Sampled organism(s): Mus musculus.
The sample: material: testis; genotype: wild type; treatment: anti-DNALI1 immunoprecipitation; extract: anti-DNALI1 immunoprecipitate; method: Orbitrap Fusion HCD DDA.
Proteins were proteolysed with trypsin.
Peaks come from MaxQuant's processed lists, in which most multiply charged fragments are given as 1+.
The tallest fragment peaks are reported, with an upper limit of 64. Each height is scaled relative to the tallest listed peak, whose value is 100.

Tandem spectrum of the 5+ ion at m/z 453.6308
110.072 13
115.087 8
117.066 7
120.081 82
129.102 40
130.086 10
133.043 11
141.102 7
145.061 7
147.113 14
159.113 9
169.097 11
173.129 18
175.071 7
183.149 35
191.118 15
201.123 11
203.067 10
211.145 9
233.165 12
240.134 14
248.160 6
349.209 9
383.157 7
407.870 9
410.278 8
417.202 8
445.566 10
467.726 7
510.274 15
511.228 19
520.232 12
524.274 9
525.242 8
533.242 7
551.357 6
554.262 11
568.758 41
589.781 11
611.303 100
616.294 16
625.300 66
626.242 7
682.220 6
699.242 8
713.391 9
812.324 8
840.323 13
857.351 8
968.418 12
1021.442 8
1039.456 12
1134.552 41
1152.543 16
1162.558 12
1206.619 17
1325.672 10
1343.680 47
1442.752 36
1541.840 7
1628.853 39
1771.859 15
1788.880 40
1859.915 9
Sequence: GSLFAC[Carbamidomethyl]SVVHEGLH[Carbamidomethyl]NHLTTK
Reliability: 55%
Lower-ranked matches: GSLFAC[Carbamidomethyl]SVVHE[Carbamidomethyl]GLHNHLTTK (prob. 10%)
Observed mass: 2263.118 Da
Peak labels, assuming the first:
120.081: imm. F
1343.680: y11
1788.880: y15
129.102: y1-H2O
1628.853: y14
1442.752: y12
1206.619: y10
1771.859: y15-NH3
147.113: y1
240.134: b3-H2O
110.072: imm. H
133.043: imm. C(cam)
130.086: y1-NH3
1325.672: y11-H2O
713.391: y6
349.209: y3
1859.915: y16
117.066: a2
145.061: b2
248.160: y2